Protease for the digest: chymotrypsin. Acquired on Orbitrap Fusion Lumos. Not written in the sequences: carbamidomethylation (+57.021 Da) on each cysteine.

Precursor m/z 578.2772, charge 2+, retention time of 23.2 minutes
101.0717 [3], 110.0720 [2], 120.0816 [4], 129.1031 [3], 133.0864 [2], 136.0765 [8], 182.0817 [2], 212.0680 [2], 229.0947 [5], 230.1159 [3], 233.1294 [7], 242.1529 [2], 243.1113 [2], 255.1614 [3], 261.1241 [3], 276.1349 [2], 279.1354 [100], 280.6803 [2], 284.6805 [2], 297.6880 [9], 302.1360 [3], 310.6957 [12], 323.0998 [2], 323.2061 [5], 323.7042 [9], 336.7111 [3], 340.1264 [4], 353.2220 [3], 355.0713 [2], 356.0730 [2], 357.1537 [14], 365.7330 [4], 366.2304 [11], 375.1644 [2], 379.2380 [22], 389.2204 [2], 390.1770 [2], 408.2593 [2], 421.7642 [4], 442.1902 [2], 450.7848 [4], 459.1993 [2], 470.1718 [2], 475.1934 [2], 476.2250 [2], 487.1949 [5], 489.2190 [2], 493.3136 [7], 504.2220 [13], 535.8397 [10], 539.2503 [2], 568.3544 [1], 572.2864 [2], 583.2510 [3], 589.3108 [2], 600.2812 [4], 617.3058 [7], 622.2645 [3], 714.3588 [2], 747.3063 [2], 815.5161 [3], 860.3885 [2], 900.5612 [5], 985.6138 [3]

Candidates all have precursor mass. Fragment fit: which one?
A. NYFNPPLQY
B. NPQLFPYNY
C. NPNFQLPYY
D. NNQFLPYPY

Option D, NNQFLPYPY. Ion matches (b and y): 2 for A, 2 for B, 3 for C and 8 for D.

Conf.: secure, 99%
Ion assignments: 101.0717: Q immonium | 120.0816: F immonium | 136.0765: Y immonium | 182.0817: y1 | 212.0680: b2-NH3 | 229.0947: b2 | 243.1113: int. NQ | 261.1241: y2-H2O | 276.1349: int. QF | 279.1354: y2 | 340.1264: b3-NH3 | 357.1537: b3 | 389.2204: int. QFL | 390.1770: int. NQF | 476.2250: a4 | 487.1949: b4-NH3 | 504.2220: b4 | 539.2503: y4 | 589.3108: a5 | 600.2812: b5-NH3 | 617.3058: b5 | 714.3588: b6 | 860.3885: b7-NH3